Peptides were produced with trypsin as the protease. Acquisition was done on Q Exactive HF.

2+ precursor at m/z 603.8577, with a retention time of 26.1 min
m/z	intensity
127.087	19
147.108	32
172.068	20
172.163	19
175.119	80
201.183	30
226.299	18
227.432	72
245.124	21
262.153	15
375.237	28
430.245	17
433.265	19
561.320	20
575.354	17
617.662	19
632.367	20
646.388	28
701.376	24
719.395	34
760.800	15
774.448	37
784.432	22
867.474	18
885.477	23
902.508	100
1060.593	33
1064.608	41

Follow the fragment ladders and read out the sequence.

The neutral mass of the precursor (m/z 603.8577, 2+) is 1205.701 Da.

We read the y series from the C-terminus, starting from water plus a proton (19.018):
y1 175.119: +156.101 = R
y2 262.153: +87.034 = S
y3 375.237: +113.084 = L/I
y5 575.354: +200.117 = a gap that fits L/I + S, or T + V (order open)
y6 646.388: +71.034 = A
y7 774.448: +128.060 = Q
Gap between the last y ion and the whole peptide (MH+): 432.26 = Q with the terminal +304.21

The b-ion series, read from the N-terminus, with a start of 1.007 (one proton):
b1 433.265: +432.258 = Q with the terminal +304.21
b2 561.320: +128.055 = Q
b3 632.367: +71.047 = A
b4 719.395: +87.028 = S

From b 719.395, y 375.237 and the neutral mass: 113.08 = L/I

Assigned peptide [iTRAQ8plex]-QQASIISR, theoretical mass 1205.703 Da. The ladders do not distinguish L from I.

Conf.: 99%
Annotation:
175.119 y1
262.153 y2
375.237 y3
575.354 y5
646.388 y6
774.448 y7
433.265 b1
561.320 b2
632.367 b3
719.395 b4
245.124 y2-NH3
701.376 b4-H2O